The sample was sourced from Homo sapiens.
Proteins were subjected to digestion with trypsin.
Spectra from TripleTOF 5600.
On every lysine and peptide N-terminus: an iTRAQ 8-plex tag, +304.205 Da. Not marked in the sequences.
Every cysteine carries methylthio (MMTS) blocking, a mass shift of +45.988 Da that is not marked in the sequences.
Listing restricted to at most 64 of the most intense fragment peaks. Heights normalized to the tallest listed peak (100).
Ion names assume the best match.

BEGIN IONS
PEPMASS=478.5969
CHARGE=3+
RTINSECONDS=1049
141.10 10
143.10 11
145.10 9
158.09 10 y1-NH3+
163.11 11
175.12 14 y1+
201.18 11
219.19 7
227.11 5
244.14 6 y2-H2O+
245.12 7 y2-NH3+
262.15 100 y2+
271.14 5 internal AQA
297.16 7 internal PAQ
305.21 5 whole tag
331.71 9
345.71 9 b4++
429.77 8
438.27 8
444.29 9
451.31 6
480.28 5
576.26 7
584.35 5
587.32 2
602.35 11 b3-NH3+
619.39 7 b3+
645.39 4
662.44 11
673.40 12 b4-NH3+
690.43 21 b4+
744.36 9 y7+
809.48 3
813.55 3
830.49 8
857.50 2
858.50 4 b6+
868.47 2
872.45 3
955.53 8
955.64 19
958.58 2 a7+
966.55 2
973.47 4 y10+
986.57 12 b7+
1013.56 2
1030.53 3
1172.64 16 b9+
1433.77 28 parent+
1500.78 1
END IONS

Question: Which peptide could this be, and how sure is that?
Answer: RTGAPAQADSR (prob. 99%)

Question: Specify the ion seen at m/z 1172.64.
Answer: That peak, m/z 1172.64, is b9+: the first 9 residues (RTGAPAQAD), charge 1+.

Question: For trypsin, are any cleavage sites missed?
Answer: 1 (after R1).

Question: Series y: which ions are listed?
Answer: y1, y2, y7 and y10.

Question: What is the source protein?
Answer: Transcription factor BTF3 (BTF3, P20290), residues 3 to 13.